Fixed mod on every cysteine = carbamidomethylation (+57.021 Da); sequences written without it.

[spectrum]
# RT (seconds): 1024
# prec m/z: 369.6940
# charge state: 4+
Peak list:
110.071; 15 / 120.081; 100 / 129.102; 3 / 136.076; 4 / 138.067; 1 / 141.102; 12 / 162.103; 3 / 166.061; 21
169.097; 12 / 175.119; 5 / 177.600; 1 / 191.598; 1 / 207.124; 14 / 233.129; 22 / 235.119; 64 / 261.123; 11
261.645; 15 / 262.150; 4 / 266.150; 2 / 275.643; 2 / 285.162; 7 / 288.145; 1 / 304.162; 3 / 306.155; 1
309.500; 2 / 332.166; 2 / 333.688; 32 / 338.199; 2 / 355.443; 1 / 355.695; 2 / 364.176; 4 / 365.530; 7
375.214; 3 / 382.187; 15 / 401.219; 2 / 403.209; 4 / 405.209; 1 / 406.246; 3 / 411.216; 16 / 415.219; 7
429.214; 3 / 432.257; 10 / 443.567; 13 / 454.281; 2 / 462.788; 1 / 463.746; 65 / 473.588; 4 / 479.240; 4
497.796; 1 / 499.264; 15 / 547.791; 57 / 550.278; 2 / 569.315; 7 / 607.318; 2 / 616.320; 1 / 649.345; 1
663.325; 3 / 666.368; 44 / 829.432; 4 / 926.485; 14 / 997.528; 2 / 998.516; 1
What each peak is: y1 +R (175.119), y2 +E (304.162), y3 +K (432.257), y4 +H (569.315), y4^2 (285.162), y5 +P (666.368), y5^2 (333.688), y6 +Y (829.432), y6^2 (415.219), y7 +P (926.485), y7^2 (463.746), y7^3 (309.500), y8 +A (997.528), y8^2 (499.264), y9^2 +P (547.791), y9^3 (365.530), y10^2 +H (616.320), y10^3 (411.216), y11^3 +P (443.567), b3 +FPH (382.187), b3^2 (191.598), b4 +P (479.240), b5 +A (550.278), b5^2 (275.643), y5-NH3 (649.345), y10-H2O^2 (607.318), b3-H2O (364.176), int PA-CO (141.102), int PA (169.097), int PH-CO (207.124), int PY-CO (233.129), int PH (235.119), int PY (261.123), int PAP (266.150), int HPA (306.155), int PHPA (403.209), int PAPY (429.214), int PHPAPY (663.325), imm. H (110.071), imm. F (120.081), imm. Y (136.076)
Rank 1: FPHPAPYPHKER
Posterior probability: 99%
PTMs: none
Theoretical neutral mass: 1474.7470 Da
Share of listed intensity explained: 89%
Neutral mass: 1474.747 Da

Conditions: Experimental condition: run type: standard. MS/MS fragmentation: HCD. No biological sample was used; the peptides were synthesised.